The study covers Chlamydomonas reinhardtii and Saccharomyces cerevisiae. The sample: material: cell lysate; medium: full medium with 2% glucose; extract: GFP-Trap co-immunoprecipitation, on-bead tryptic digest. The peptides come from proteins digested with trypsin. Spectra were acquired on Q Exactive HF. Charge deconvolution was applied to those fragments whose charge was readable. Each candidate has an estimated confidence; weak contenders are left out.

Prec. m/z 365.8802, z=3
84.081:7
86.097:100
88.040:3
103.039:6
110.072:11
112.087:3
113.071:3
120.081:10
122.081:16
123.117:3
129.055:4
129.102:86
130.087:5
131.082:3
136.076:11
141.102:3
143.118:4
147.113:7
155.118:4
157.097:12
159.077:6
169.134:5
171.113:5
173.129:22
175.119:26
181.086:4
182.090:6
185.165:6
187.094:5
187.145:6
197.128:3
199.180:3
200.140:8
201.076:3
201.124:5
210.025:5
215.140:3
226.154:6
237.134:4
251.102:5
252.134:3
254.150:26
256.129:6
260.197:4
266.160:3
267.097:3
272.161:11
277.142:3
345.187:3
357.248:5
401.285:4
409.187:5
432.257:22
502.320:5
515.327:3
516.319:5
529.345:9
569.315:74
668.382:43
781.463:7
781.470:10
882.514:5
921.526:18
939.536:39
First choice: (carb)-IGTIVHKER
Confidence: 0.60
Observed mass: 1094.619 Da
Assignments:
84.081:7 immonium K-NH3
86.097:100 immonium L/I
88.040:3 ?
103.039:6 ?
110.072:11 immonium H
112.087:3 immonium R-NH3
113.071:3 ?
120.081:10 ?
122.081:16 ?
123.117:3 ?
129.055:4 ?
129.102:86 a(1)
130.087:5 ?
131.082:3 internal GT-CO
136.076:11 ?
141.102:3 ?
143.118:4 ?
147.113:7 ?
155.118:4 ?
157.097:12 b(1)
159.077:6 internal GT
169.134:5 ?
171.113:5 ?
173.129:22 ?
175.119:26 y(1)
181.086:4 ?
182.090:6 ?
185.165:6 ?
187.094:5 ?
187.145:6 internal TI-CO
197.128:3 internal TI-H2O
199.180:3 ?
200.140:8 ?
201.076:3 ?
201.124:5 ?
210.025:5 ?
215.140:3 internal TI
226.154:6 ?
237.134:4 internal VH
251.102:5 ?
252.134:3 ?
254.150:26 internal GTI-H2O
256.129:6 ?
260.197:4 ?
266.160:3 internal HK
267.097:3 ?
272.161:11 internal GTI
277.142:3 ?
345.187:3 ?
357.248:5 ?
401.285:4 ?
409.187:5 ?
432.257:22 y(3)
502.320:5 ?
515.327:3 ?
516.319:5 ?
529.345:9 ?
569.315:74 y(4)
668.382:43 y(5)
781.463:7 ?
781.470:10 y(6)
882.514:5 y(7)
921.526:18 b(8)
939.536:39 y(8)